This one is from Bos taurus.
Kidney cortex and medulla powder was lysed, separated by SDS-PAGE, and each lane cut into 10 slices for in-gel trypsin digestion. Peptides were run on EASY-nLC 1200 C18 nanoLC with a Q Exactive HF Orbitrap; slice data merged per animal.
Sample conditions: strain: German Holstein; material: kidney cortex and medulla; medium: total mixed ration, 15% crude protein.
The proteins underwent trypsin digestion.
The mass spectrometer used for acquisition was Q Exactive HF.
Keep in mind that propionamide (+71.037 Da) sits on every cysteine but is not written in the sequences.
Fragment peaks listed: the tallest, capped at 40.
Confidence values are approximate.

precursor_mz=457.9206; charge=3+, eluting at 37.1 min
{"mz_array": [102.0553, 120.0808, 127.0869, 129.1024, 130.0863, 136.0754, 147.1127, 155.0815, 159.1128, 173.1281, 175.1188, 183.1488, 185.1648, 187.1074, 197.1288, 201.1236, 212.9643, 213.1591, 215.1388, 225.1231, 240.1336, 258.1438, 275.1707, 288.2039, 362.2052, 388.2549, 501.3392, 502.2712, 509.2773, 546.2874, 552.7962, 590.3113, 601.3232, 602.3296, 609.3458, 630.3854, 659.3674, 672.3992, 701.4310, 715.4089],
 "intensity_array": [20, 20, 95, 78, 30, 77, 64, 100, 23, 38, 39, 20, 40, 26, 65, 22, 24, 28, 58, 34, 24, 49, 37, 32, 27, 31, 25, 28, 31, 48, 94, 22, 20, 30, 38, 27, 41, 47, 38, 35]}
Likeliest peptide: GPITSEKIEELR (confident)
Modifications: none
Theoretical neutral mass: 1370.7405 Da
Mass error: -0.4 ppm
Backbone bonds with an ion: 7 of 11
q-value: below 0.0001
Source protein: Cytochrome P450 20A1 (CYP20A1, Q5E980)
Position in protein: 313-324
Species: Bos taurus
Observed mass: 1370.740 Da
Annotation:
175.1188,y1 +R
288.2039,y2 +L
546.2874,y4 +EE
659.3674,y5 +I
502.2712,y8 2+ +SEK
552.7962,y9 2+ +T
609.3458,y10 2+ +I
155.0815,b2 +GP
590.3113,b11-H2O 2+
127.0869,a2
102.0553,imm E